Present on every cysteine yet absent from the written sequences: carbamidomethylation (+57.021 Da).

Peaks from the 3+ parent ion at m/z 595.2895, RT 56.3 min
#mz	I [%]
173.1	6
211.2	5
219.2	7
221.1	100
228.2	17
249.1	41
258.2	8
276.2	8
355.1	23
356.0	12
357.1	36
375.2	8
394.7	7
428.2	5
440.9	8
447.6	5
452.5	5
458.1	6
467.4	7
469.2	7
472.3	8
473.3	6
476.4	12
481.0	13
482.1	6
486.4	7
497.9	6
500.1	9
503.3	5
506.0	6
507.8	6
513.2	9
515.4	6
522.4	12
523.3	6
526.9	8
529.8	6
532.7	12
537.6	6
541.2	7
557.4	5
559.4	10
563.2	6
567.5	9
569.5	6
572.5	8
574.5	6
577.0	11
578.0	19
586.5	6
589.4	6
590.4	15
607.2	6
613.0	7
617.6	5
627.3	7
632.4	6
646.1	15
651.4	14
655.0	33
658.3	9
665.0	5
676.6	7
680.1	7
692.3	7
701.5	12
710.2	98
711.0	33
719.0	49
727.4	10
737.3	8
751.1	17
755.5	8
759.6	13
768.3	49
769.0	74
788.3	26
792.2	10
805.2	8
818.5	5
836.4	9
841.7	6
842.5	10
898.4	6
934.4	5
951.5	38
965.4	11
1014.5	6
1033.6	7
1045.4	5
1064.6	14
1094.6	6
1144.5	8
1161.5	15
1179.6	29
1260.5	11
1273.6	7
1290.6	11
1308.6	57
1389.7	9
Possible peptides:
#1 TFVQEDIYHEFVEK - 0.99
Mods: none | Formula: C83H118N18O26 | Precursor mass error: +0.1 ppm | Cleavages seen: 11 of 13 | Residues the ladder does not order: T1-F2, E13-K14
Peak assignments:
y2	276.2
y3	375.2
y4	522.4
y5	651.4
y6	788.3
y6 2+	394.7
y7	951.5
y8	1064.6
y8 2+	532.7
y9	1179.6
y9 2+	590.4
y10	1308.6
y10 2+	655.0
y11 2+	719.0
y12 2+	768.3
b2	249.1
b9 2+	567.5
y2-H2O	258.2
y7-NH3	934.4
y9-H2O	1161.5
y10-H2O	1290.6
y12-H2O 2+	759.6
a2	221.1
y7 2+ or b4	476.4
y4 13C	523.3

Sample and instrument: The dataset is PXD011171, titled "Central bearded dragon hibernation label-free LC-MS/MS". The biological material was derived from Pogona vitticeps. Enzymatic digestion was performed using trypsin. Acquisition instrument: Orbitrap Fusion Lumos. Fragment m/z values are accurate only to about 0.5.